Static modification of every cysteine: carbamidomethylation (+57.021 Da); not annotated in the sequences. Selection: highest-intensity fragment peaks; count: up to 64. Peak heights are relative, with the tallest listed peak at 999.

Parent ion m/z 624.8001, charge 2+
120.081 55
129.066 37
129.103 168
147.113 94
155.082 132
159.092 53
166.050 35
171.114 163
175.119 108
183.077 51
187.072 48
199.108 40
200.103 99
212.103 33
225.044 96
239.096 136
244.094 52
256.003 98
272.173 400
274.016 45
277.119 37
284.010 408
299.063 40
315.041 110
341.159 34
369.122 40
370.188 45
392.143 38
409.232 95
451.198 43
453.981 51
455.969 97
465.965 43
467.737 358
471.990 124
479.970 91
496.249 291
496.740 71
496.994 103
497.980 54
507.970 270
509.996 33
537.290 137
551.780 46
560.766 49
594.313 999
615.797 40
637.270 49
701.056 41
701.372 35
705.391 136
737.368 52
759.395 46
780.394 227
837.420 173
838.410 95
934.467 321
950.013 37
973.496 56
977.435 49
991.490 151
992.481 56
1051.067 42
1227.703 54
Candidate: AGEGPGWGGAHPR
Probability correct: 0.99
Other contenders: none in contention
PTMs: none
Formula: C54H77N19O16
Precursor mass error: +4.9 ppm
Intensity explained: 53%
Cleavages seen: 10 of 12
Measured neutral mass: 1247.586 Da
Annotated peaks: 129.07 = b2, 155.08 = int. GP, 159.09 = imm W, 175.12 = y1, 187.07 = int. GE, 212.10 = int. GPG, 244.09 = int. GEG, 272.17 = y2, 409.23 = y3, 451.20 = b6-H2O, 467.74 = y9^2, 496.25 = y10^2, 537.29 = y5, 560.77 = y11^2, 594.31 = y6, 615.80 = p-H2O^2, 637.27 = b7-H2O, 780.39 = y7, 837.42 = y8, 934.47 = y9, 977.44 = b11, 991.49 = y10

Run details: The material is from Homo sapiens. Fragmentation method: HCD.